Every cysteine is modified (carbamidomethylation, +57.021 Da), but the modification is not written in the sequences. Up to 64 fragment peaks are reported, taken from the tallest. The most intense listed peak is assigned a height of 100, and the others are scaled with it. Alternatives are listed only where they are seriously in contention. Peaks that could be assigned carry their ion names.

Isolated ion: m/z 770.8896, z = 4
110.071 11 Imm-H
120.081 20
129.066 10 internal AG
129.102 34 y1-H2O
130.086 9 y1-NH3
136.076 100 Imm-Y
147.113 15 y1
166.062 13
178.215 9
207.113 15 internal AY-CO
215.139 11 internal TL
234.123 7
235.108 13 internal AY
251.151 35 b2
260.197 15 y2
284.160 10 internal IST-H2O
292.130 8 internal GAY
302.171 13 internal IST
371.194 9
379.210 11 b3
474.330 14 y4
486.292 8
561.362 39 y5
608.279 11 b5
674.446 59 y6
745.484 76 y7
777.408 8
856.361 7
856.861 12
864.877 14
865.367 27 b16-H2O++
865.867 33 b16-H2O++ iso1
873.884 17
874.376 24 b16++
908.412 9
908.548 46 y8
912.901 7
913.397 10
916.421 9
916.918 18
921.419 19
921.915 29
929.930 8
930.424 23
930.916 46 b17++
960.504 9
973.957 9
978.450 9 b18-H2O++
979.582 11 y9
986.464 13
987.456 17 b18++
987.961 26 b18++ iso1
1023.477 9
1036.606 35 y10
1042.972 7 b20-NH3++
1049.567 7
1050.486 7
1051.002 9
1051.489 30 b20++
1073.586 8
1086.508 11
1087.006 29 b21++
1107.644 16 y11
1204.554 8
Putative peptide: IHQNN(deam)GLDTENNHN(deam)GSLLAGAYAISTLIK
Posterior probability: 0.50
Other possibilities: IHQNN(deam)GLDTEN(deam)NHNGSLLAGAYAISTLIK 0.10; IHQNN(deam)GLDTENN(deam)HNGSLLAGAYAISTLIK 0.10; IHQN(deam)NGLDTENNHN(deam)GSLLAGAYAISTLIK 0.05
Observed mass: 3079.529 Da

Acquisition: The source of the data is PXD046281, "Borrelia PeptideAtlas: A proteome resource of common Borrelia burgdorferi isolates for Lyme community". This sample is of Borreliella burgdorferi origin. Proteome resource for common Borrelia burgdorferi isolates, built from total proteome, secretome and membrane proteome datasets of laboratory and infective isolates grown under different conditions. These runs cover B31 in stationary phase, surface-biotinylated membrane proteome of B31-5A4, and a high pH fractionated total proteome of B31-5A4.